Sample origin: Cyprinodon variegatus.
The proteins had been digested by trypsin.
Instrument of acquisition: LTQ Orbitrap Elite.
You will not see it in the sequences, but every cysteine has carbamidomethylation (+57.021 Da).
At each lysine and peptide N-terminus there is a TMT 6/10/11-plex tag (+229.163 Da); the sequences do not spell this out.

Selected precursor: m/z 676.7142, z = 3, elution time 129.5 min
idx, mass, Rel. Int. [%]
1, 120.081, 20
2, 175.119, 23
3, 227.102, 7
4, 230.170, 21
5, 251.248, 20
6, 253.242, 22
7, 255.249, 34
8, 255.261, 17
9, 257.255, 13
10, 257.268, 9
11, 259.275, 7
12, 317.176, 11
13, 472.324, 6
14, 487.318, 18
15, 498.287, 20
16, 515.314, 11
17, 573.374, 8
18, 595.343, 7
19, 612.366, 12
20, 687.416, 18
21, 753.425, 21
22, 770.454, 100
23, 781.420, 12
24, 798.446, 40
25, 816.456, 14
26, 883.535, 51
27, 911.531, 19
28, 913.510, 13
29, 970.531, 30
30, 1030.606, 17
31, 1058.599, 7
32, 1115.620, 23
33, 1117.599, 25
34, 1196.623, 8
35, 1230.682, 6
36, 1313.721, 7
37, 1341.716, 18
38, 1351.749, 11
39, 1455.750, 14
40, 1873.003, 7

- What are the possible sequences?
  REPWLFGPENTALIR, probability 99%

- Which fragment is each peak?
  175.119: y1+ | 472.324: y4+ | 573.374: y5+ | 687.416: y6+ | 816.456: y7+ | 913.510: y8+ | 970.531: y9+ | 1117.599: y10+ | 1230.682: y11+ | 515.314: b2+ | 612.366: b3+ | 798.446: b4+ | 911.531: b5+ | 1058.599: b6+ | 1115.620: b7+ | 1341.716: b9+ | 1455.750: b10+ | 498.287: b2-NH3+ | 595.343: b3-NH3+ | 781.420: b4-NH3+ | 487.318: a2+ | 770.454: a4+ | 883.535: a5+ | 1030.606: a6+ | 1313.721: a9+ | 227.102: int(EP) | 120.081: imm F | 230.170: cleaved tag

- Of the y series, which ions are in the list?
  y1, y4, y5, y6, y7, y8, y9, y10 and y11.

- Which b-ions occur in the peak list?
  b2, b3, b4, b5, b6, b7, b9 and b10.

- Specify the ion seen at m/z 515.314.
  The peak at m/z 515.314 is the ion b2+, which here means the first 2 residues (RE), charge 1+.